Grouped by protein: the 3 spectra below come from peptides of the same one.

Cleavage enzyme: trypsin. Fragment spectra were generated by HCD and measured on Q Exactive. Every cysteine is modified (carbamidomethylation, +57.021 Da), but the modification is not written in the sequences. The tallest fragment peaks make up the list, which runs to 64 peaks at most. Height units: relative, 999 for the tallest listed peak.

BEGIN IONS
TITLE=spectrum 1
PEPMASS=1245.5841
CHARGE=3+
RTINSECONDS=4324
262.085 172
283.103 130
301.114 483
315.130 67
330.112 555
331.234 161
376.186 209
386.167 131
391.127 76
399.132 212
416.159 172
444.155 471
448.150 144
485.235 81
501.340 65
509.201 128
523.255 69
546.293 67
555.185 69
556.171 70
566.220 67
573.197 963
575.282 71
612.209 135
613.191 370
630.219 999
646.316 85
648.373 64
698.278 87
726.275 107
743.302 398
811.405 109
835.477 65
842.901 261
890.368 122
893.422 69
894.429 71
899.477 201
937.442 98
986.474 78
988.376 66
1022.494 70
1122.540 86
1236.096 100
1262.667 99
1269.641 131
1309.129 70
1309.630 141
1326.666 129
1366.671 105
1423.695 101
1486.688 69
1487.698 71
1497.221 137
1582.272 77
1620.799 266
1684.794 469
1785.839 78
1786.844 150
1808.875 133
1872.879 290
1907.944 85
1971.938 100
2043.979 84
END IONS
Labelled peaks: y3 +LAK 331.234, y5 +GI 501.340, y6 +M[+15.9949] 648.373, y9 +GGH 899.477, y12 +PCL 1269.641, y13 +G 1326.666, y14 +C 1486.688, y16 +PT 1684.794, y16 2+ 842.901, y17 +T 1785.839, y17 2+ 893.422, y18 +S 1872.879, y19 +V 1971.938, y19 2+ 986.474, y26 2+ 1309.129, b3 +[-17.0265]-QAM[+15.9949] 330.112, b4 +N 444.155, b5 +E 573.197, b6 +G 630.219, b7 +L 743.302, b8 +F 890.368, y9-CH4SO 835.477, y13-CH4SO 1262.667, y13-NH3 1309.630, y16-CH4SO 1620.799, y18-CH4SO 1808.875, y19-CH4SO 1907.944, b5-CH4SO 509.201, b5-H2O 555.185, b5-NH3 556.171, b6-CH4SO 566.220, b6-H2O 612.209, b6-NH3 613.191, b7-NH3 726.275, b9-NH3 988.376, a4 416.159, int. M[+15.9949]N 262.085, int. NEG-H2O 283.103, int. NEG 301.114, int. DAGA 315.130, int. LFD 376.186, int. M[+15.9949]NE 391.127, int. M[+15.9949]NEG 448.150, int. FDIF 523.255, y14 isotope 1487.698, y17 isotope 1786.844
Top hit: [-17.0265]-QAM[+15.9949]NEGLFDIFIDAGAAVSTPTCGPCLGGHM[+15.9949]GILAK
How sure: 99%

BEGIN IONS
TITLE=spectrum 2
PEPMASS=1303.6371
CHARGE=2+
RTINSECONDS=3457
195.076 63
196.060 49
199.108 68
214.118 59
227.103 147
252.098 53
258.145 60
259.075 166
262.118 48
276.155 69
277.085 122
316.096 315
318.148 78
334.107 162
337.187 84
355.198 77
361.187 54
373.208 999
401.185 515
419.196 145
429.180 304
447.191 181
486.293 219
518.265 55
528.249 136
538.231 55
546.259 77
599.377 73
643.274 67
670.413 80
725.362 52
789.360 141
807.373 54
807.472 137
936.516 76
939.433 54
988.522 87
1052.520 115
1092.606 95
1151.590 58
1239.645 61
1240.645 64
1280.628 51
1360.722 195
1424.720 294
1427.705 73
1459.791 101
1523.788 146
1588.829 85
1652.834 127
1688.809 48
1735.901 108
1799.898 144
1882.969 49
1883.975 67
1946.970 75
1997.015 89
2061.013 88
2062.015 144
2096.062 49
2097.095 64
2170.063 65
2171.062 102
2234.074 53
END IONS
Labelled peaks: y2 +EK 276.155, y3 +P 373.208, y4 +L 486.293, y5 +L 599.377, y6 +A 670.413, y7 +H 807.472, y8 +E 936.516, y10 +GV 1092.606, y11 +M[+15.9949] 1239.645, y13 +GQ 1424.720, y14 +V 1523.788, y15 +E 1652.834, y16 +F 1799.898, y17 +F 1946.970, y18 +N 2061.013, b2 +EM[+15.9949] 277.085, b3 +G 334.107, b4 +I 447.191, b5 +V 546.259, b7 +NF 807.373, b20 2234.074, y2-H2O 258.145, y3-H2O 355.198, y13-CH4SO 1360.722, y14-CH4SO 1459.791, y15-CH4SO 1588.829, y16-CH4SO 1735.901, y17-CH4SO 1882.969, y18-CH4SO 1997.015, b2-H2O 259.075, b3-H2O 316.096, b4-H2O 429.180, b5-H2O 528.249, b6-NH3 643.274, b7-H2O 789.360, b20-CH4SO 2170.063, a4 419.196, a5 518.265, int. PE-CO 199.108, int. VN 214.118, int. PE 227.103, int. NF 262.118, int. M[+15.9949]GI 318.148, int. VNF 361.187, int. NFFE 538.231, y11 isotope 1240.645, y17-CH4SO isotope 1883.975, y18 isotope 2062.015, b20-CH4SO isotope 2171.062
Top hit: EM[+15.9949]GIVNFFEVGQM[+15.9949]GVEHALLPEK
How sure: 99%

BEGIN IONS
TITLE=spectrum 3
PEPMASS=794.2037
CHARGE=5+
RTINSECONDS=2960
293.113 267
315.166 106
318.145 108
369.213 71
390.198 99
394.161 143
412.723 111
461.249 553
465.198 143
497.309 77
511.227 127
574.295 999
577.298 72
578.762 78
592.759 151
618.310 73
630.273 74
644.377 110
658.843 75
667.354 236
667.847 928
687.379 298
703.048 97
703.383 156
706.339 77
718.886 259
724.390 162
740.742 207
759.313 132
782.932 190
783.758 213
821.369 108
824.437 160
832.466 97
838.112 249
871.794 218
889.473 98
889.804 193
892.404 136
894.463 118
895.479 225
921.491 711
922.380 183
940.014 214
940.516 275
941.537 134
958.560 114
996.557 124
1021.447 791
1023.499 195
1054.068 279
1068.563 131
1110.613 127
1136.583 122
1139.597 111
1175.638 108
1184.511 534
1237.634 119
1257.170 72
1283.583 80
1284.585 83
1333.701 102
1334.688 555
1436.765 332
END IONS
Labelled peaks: y5 574.295, y6 +L 687.379, y7 +H 824.437, y7 2+ 412.723, y8 +P 921.491, y8 2+ 461.249, y9 +F 1068.563, y10 +A 1139.597, y13 +PTV 1436.765, y13 2+ 718.886, y14 2+ +K 782.932, y15 2+ +V 832.466, y17 2+ +SQ 940.014, y18 2+ +L 996.557, y19 2+ +D 1054.068, y19 3+ 703.048, y20 2+ +I 1110.613, y20 3+ 740.742, y21 3+ +E 783.758, y22 3+ +Y 838.112, y23 3+ +T 871.794, y24 3+ +A 895.479, b5 577.298, b6 +E 706.339, b7 +D 821.369, b8 +A 892.404, b9 +E 1021.447, b9 2+ 511.227, b10 +Y 1184.511, b10 2+ 592.759, b11 +V 1283.583, y24-H2O 2+ 1333.701, int. EY 293.113, int. KAD 315.166, int. PTVA 369.213, int. TYE 394.161, int. ATYE 465.198, y19 3+ isotope 703.383, y17 2+ isotope 940.516, b11 isotope 1284.585
Top hit: VYKADEDAEYVATYEIDLSQVKPTVAFPHLPSNTR
How sure: 99%

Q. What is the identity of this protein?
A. 3-isopropylmalate dehydratase large subunit (leuC, A3DHI4, Acetivibrio thermocellus).

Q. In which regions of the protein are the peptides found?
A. EMGIVNFFEVGQMGVEHALLPEK (88-110), VYKADEDAEYVATYEIDLSQVKPTVAFPHLPSNTR (248-282), QAMNEGLFDIFIDAGAAVSTPTCGPCLGGHMGILAK (338-373).

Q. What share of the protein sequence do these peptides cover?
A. 22% (94 of 419 residues).